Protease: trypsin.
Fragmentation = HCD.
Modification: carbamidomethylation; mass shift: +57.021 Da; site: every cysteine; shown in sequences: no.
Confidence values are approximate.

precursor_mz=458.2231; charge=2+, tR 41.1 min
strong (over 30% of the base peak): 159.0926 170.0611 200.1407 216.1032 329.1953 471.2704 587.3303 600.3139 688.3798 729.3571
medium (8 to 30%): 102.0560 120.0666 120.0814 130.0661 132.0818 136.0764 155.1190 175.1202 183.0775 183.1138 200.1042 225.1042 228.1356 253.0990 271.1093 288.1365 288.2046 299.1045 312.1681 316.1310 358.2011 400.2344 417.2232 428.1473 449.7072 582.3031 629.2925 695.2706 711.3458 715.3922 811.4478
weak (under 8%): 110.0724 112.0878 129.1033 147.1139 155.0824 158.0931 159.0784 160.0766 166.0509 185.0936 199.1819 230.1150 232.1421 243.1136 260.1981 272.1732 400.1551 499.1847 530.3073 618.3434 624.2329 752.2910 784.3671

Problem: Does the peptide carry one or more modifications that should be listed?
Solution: Nope.

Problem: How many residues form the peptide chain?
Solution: 8 residues.

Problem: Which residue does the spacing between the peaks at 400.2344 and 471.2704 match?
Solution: Gap of 71.0360 observed, consistent with residue mass 71.0371 for alanine (A).

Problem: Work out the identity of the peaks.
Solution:
y(1) +R	175.1202
y(2) +G	232.1421
y(3) +P	329.1953
y(4) +A	400.2344
y(5) +A	471.2704
y(6) +E	600.3139
y(7) +E	729.3571
b(2) +WE	316.1310
y(1)-NH3	158.0931
y(3)-NH3	312.1681
y(6)-H2O	582.3031
y(7)-H2O	711.3458
a(2)	288.1365
p-NH3++	449.7072
immonium E	102.0560
immonium R-NH3	112.0878
immonium W	159.0926

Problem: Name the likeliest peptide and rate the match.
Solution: WEEAAPGR
Probability: 0.99

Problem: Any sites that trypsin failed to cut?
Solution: None.

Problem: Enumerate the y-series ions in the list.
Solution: y1, y2, y3, y4, y5, y6 and y7.